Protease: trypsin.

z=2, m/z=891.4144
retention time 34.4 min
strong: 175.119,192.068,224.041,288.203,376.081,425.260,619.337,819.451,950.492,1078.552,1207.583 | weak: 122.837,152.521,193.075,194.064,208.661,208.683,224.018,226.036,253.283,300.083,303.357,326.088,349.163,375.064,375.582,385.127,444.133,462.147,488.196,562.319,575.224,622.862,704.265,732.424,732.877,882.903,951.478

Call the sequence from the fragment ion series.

Precursor m/z 891.4144 at 2+ works out to 1780.814 Da neutral mass.

y series, reading in from the C-terminus, initial value water plus a proton (19.018):
y1 175.119: +156.101 = R
y2 288.203: +113.084 = L/I
y3 425.260: +137.057 = H
y4 562.319: +137.059 = H
y5 619.337: +57.018 = G
y6 732.424: +113.087 = L/I
y7 819.451: +87.027 = S
y8 950.492: +131.041 = M
y9 1078.552: +128.060 = Q
y10 1207.583: +129.031 = E
Step from the last y ion to MH+: 574.24 = residues not identified by this step

b series from the N-terminal end, starting value H+ (1.007):
b ion 462.147: +461.140 = residues not identified by this step
b ion 575.224: +113.077 = L/I
b ion 704.265: +129.041 = E

These singly charged ions give only part of the sequence: [gap 461.140]LEQMSLGHHLR. L stands for leucine or isoleucine, which have the same mass.

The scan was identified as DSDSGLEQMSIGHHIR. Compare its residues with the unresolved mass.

The gap of 461.140 is DSDSG, calculated 461.139.
The peptide's calculated mass is 1780.816 Da.

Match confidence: 99%
Peak identities: y1 = 175.119 | y2 = 288.203 | b3-H2O = 300.083 | y3 = 425.260 | b5-H2O = 444.133 | b5 = 462.147 | y4 = 562.319 | b6 = 575.224 | y5 = 619.337 | b7 = 704.265 | y6 = 732.424 | y13^2 = 732.877 | y7 = 819.451 | prec-NH3^2 = 882.903 | y8 = 950.492 | y9 = 1078.552 | y10 = 1207.583